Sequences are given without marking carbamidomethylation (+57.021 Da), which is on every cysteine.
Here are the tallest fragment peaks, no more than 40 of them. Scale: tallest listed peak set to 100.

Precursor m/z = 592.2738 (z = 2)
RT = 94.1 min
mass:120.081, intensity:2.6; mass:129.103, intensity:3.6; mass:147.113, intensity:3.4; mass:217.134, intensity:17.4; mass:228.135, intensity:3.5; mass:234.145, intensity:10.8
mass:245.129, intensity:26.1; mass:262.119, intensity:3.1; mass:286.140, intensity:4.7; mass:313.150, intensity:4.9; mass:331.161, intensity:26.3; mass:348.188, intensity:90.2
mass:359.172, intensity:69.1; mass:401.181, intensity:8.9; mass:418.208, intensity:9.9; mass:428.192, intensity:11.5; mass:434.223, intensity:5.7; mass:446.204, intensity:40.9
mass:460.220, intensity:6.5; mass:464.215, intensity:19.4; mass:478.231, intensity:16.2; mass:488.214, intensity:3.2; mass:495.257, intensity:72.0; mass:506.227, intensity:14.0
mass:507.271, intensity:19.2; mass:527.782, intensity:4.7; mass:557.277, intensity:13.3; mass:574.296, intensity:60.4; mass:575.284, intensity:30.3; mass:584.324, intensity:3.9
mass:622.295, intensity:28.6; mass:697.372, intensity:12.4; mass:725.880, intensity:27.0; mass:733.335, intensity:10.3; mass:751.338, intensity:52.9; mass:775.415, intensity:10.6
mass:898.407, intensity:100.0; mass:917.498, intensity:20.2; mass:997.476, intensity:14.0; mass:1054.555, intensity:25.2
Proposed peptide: ADVFEDFQGR
Estimated confidence: confident, 99%
PTMs: none | Elemental formula: C52H74N14O18 | Share of listed intensity explained: 26% | Backbone bonds with an ion: 5 of 9 | Protein match: Gbp1p protein, putative (BN1205_072100, B9PLQ7) | Location: 51-60
Peak identities: 120.081 is imm F, 286.140 is b(3), 507.271 is y(4), 622.295 is y(5), 733.335 is y(6)-18, 751.338 is y(6), 898.407 is y(7), 997.476 is y(8)
Further peaks fit a co-eluting peptide: AGVVGPELHEQLLSAEK (3+), giving 147.113 is y(1), 228.135 is b(3), 434.223 is y(4), 917.498 is y(8), 1054.555 is y(9)

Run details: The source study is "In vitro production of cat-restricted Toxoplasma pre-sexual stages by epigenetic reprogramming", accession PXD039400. Organisms in this study: Homo sapiens and Toxoplasma gondii RH. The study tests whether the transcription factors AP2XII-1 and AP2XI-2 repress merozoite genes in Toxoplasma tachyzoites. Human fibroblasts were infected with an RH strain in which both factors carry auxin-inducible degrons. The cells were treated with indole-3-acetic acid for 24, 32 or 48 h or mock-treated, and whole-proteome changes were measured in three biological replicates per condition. Experimental condition: strain: RH AP2XII-1 mAID / AP2XI-2 mAID; material: infected human foreskin fibroblast cells; genotype: AP2XII-1 and AP2XI-2 conditional double knockdown (auxin-inducible degron); treatment: indole-3-acetic acid (AP2 depletion); time: 48 h; medium: DMEM with 10% fetal bovine serum. Proteins were subjected to digestion with trypsin. Acquisition instrument: Q Exactive HF.